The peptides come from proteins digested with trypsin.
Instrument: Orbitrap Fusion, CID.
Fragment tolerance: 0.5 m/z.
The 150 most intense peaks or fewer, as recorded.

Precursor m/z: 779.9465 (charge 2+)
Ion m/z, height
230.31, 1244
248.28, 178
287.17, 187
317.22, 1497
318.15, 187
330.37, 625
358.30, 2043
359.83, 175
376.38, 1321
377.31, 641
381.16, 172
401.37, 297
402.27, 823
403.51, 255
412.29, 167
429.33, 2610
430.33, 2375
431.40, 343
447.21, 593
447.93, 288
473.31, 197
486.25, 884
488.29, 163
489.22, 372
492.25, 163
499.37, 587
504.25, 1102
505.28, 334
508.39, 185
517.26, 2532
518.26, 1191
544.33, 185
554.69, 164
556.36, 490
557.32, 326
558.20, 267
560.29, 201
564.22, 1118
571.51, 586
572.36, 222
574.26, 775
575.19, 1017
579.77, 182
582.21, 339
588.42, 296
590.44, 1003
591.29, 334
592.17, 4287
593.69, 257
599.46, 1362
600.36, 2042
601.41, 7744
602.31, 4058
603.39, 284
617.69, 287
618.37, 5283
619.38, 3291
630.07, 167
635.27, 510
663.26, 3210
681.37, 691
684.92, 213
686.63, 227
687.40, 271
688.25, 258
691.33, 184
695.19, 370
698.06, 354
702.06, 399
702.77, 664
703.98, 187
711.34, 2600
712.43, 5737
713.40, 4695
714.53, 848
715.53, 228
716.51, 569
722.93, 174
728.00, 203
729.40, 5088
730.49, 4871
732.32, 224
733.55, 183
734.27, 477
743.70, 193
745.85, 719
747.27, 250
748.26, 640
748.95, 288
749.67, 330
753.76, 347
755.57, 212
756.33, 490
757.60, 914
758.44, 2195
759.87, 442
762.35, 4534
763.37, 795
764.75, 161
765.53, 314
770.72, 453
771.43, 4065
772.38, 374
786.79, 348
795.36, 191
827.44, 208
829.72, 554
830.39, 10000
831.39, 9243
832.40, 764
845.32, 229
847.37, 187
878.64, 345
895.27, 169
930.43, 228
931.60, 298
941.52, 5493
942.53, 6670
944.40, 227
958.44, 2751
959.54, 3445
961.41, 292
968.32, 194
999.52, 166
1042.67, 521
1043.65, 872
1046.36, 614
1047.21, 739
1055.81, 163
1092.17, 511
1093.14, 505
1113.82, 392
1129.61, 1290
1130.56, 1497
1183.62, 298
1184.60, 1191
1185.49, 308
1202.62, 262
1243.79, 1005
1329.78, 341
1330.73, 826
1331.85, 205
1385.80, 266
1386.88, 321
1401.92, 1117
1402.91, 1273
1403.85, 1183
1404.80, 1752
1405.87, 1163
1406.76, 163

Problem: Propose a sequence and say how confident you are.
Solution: [+229.1629]-SLSTPDQPGAK[+229.1629]
Confidence: high

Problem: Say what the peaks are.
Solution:
317.22	b1
358.30	y1-H2O
376.38	y1
402.27	a2
429.33	y2-H2O
447.21	y2
486.25	y3-H2O
489.22	a3
499.37	b3-H2O
504.25	y3
505.28	y3+i
517.26	b3
590.44	a4
600.36	b4-H2O
601.41	y4
602.31	y4+i
618.37	b4
687.40	a5
712.43	y5-NH3
729.40	y5
827.44	y6-NH3
830.39	b6
930.43	a7
941.52	y7
958.44	b7
1129.61	y9
1183.62	b10

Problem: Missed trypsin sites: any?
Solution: None present.

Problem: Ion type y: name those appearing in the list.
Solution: y1, y2, y3, y4, y5, y7 and y9.